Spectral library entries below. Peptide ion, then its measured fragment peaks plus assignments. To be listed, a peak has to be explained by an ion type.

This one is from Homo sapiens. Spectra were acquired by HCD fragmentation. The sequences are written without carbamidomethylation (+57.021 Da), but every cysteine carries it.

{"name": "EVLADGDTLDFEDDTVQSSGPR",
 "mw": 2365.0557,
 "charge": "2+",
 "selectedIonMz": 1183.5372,
 "mz": [201.124, 229.118, 272.172, 300.156, 324.192, 329.194, 342.203, 413.240, 416.226, 503.260, 528.267, 631.318, 700.318, 730.390, 783.353, 801.366, 831.437, 896.434, 914.450, 946.460, 1003.940, 1012.943, 1013.443, 1029.479, 1061.486, 1069.491, 1069.984, 1174.537, 1175.033, 1190.536, 1287.582, 1305.576, 1337.594, 1452.629, 1565.710, 1666.757, 1667.767, 1838.799, 1953.832, 2024.872],
 "int": [77, 105, 89, 98, 194, 443, 105, 189, 289, 792, 190, 963, 308, 241, 286, 393, 289, 180, 257, 346, 82, 419, 580, 347, 715, 413, 836, 382, 618, 622, 66, 87, 782, 999, 311, 228, 263, 82, 221, 71],
 "ann": ["a2", "b2", "y2", "int. LAD", "b3-H2O", "y3", "b3", "b4", "y4", "y5", "b5", "y6", "b7", "y7", "y14++", "b8", "y8", "b9-H2O", "b9", "y9", "y19-H2O++", "y19++", "y19++ isotope", "b10", "y10", "y20++", "y20++ isotope", "precursor-H2O++", "precursor-NH3++", "y11", "b12-H2O", "b12", "y12", "y13", "y14", "y15", "y15 isotope", "y17", "y18", "y19"]}
ID confidence: near certain

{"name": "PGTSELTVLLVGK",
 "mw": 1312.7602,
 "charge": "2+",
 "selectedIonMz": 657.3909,
 "mz": [127.087, 129.103, 130.087, 147.113, 155.083, 159.078, 186.125, 187.110, 201.125, 204.136, 227.177, 228.136, 238.120, 256.131, 296.200, 303.204, 314.210, 325.154, 416.291, 427.295, 454.195, 529.374, 585.297, 628.447, 668.332, 729.489, 767.402, 842.574, 880.493, 898.491, 971.622, 993.569, 1058.656, 1216.719],
 "int": [123, 415, 123, 87, 562, 58, 246, 93, 50, 999, 97, 63, 127, 370, 61, 659, 103, 120, 260, 104, 115, 395, 115, 118, 267, 500, 311, 300, 132, 101, 138, 119, 112, 143],
 "ann": ["a2", "y1-H2O", "y1-NH3", "y1", "b2", "int. GT", "y2-H2O", "y2-NH3", "int. TV", "y2", "int. LL", "a3", "b3-H2O", "b3", "int. LTV-H2O", "y3", "int. LTV", "b4-H2O", "y4", "int. LTVL", "b5-H2O", "y5", "b6", "y6", "b7-H2O", "y7", "b8-H2O", "y8", "b9-H2O", "b9", "y9", "b10-H2O", "y10", "y12"]}
ID confidence: near certain

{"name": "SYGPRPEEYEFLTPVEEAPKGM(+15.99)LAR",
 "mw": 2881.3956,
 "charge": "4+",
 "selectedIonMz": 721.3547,
 "mz": [102.055, 120.081, 136.076, 169.134, 175.119, 197.129, 215.139, 223.108, 233.165, 251.103, 261.160, 265.119, 293.113, 308.124, 326.171, 362.207, 438.568, 506.272, 526.248, 540.243, 559.289, 604.765, 625.349, 657.348, 675.873, 678.299, 707.873, 724.448, 764.415, 785.366, 787.375, 788.446, 837.950, 838.451, 902.469, 902.973, 916.418, 988.527, 1079.480, 1117.569, 1208.522, 1313.692, 1355.591],
 "int": [98, 737, 561, 69, 47, 73, 83, 834, 114, 215, 118, 50, 108, 56, 56, 89, 61, 805, 120, 62, 50, 210, 131, 999, 89, 190, 660, 47, 274, 78, 66, 228, 214, 253, 58, 79, 413, 67, 210, 59, 481, 48, 140],
 "ann": ["E immonium", "F immonium", "Y immonium", "int. PV-CO", "y1", "int. PV", "int. LT", "a2", "int. FL-CO", "b2", "int. FL", "int. EY-CO", "int. EY", "b3", "int. PVE", "int. FLT", "y12+++", "y4", "int. PVEEA", "b9++", "y10++", "b10++", "y12-CH4SO++", "y12++", "y13-CH4SO++", "b11++", "y13++", "y7-CH4SO", "y14++", "b13++", "b7", "y7", "y15++", "y15++ isotope", "y16++", "y16++ isotope", "b8", "y9", "b9", "y10", "b10", "y12", "b11"]}
ID confidence: near certain

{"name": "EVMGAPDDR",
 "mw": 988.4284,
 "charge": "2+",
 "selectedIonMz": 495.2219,
 "mz": [175.119, 189.070, 201.124, 211.108, 229.119, 251.617, 260.107, 287.136, 290.147, 342.149, 360.157, 372.653, 381.167, 399.170, 405.174, 417.180, 460.223, 470.207, 485.198, 488.217, 502.227, 573.264, 630.286, 761.326],
 "int": [67, 46, 451, 100, 317, 65, 83, 28, 227, 200, 25, 16, 263, 452, 23, 14, 25, 80, 17, 27, 999, 159, 849, 765],
 "ann": ["y1", "int. MG", "a2", "b2-H2O", "b2", "y4++", "int. MGA", "y5++", "y2", "b3-H2O", "b3", "y7-NH3++", "y7++", "b4-H2O", "y3", "b4", "a5", "b5-H2O", "y4-NH3", "b5", "y4", "y5", "y6", "y7"]}
ID confidence: near certain

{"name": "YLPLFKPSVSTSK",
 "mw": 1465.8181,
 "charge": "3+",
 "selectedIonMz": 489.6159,
 "mz": [120.082, 129.103, 130.087, 136.077, 147.114, 157.098, 183.150, 185.093, 211.145, 216.136, 234.147, 249.161, 266.152, 276.172, 277.153, 284.163, 335.195, 353.191, 358.214, 417.244, 422.226, 486.311, 521.299, 547.317, 547.819, 595.848, 608.327, 687.368, 705.382, 833.477, 980.547],
 "int": [118, 463, 94, 999, 99, 54, 420, 30, 321, 38, 62, 793, 38, 201, 65, 25, 45, 26, 109, 35, 85, 36, 34, 41, 42, 99, 56, 91, 742, 93, 178],
 "ann": ["F immonium", "y1-H2O", "y1-NH3", "Y immonium", "y1", "int. PS-CO", "int. LP-CO", "int. PS", "int. LP", "y2-H2O", "y2", "a2", "int. PSV-H2O", "int. FK", "b2", "int. PSV", "y3", "y7++", "int. PLF", "y8++", "y4", "int. PLFK", "y5", "y10++", "y10++ isotope", "y11++", "y6", "y7-H2O", "y7", "y8", "y9"]}
ID confidence: near certain